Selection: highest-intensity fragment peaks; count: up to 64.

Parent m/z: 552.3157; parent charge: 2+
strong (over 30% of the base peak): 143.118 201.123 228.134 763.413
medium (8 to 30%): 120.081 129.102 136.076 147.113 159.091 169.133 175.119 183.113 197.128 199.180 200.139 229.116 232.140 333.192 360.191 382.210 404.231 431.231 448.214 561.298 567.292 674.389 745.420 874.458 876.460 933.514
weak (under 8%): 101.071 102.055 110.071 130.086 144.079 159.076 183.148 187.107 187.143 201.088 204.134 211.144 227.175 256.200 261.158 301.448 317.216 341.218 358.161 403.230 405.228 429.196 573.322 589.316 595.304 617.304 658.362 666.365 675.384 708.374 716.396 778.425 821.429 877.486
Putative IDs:
  [Carbamidomethyl]-IGIPVYAWK | 85%
Theoretical neutral mass: 1102.6175 Da; Matched intensity: 61%; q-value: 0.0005; Precursor neutral mass: 1102.617 Da; Residues the ladder does not order: none
Marked peaks:
b2+ 228.13
a1+ 143.12
y6+ 763.41
int PVYA 431.23
a2+ 200.14
y1-H2O+ 129.10
y4+ 567.29
int PVY 360.19
y2+ 333.19
int PV 197.13
y3+ 404.23
int PV-CO 169.13
imm(W) 159.09
y1+ 147.11
imm(Y) 136.08
y8+ 933.51
y6++ 382.21
int PVYAW 617.30
y1-NH3+ 130.09
b3+ 341.22
int IP-CO 183.15
y5+ 666.37
int IP 211.14

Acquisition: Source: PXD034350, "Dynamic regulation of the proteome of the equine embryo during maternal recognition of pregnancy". The sample comes from Equus caballus. The sample: material: embryo (conceptus). Proteins were subjected to digestion with trypsin. The mass spectrometer used was Q Exactive HF, with HCD as the fragmentation method.